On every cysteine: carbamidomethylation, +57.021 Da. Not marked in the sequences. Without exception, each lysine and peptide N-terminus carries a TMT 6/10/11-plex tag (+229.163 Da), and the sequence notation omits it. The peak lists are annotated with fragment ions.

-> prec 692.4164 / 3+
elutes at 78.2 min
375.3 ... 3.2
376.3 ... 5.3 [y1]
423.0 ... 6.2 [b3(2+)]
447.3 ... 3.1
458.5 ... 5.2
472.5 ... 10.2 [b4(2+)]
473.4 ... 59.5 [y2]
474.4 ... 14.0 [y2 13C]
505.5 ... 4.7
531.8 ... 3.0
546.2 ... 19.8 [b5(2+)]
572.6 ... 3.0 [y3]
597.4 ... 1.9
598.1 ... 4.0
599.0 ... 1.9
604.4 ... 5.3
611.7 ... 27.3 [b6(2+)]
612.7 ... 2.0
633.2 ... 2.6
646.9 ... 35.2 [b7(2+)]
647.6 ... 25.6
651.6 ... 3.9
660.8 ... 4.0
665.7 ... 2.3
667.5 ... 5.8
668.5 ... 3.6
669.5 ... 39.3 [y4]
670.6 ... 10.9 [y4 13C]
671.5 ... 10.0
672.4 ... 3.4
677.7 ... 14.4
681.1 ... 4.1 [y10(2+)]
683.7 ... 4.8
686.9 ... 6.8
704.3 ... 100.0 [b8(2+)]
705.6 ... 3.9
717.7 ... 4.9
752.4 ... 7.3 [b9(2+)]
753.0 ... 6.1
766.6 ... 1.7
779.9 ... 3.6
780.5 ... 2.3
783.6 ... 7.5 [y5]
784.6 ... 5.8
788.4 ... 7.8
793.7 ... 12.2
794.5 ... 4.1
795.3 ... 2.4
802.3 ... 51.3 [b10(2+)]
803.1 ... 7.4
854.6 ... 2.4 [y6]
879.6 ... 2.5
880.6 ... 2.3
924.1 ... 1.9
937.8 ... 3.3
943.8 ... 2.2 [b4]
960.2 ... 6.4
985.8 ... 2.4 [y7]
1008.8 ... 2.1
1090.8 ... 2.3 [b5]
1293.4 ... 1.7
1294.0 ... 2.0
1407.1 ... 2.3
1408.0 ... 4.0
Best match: KQEVFMANPVPK - 99%
Chemical formula: C87[13C]12H162N19[15N]3O23S
Theoretical neutral mass: 2074.2218 Da
Explained intensity: 66%
Cleavages seen: 10 of 11
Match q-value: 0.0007
Protein match: Dehydrogenase/reductase SDR family member 7C (Dhrs7c, Q8CHS7)
Taxon: Mus musculus
Precursor neutral mass: 2074.227 Da
Order taken from the database: K1-Q2

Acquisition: The biological source of the sample is Mus musculus. The sample: strain: Diversity Outbred; material: heart; mixed in run: 10 mice of ages 6, 12 and 18 months, both sexes. The peptides come from proteins digested with trypsin. Mass spectrometer Orbitrap Fusion, fragmentation CID. Fragment tolerance: 0.5 m/z.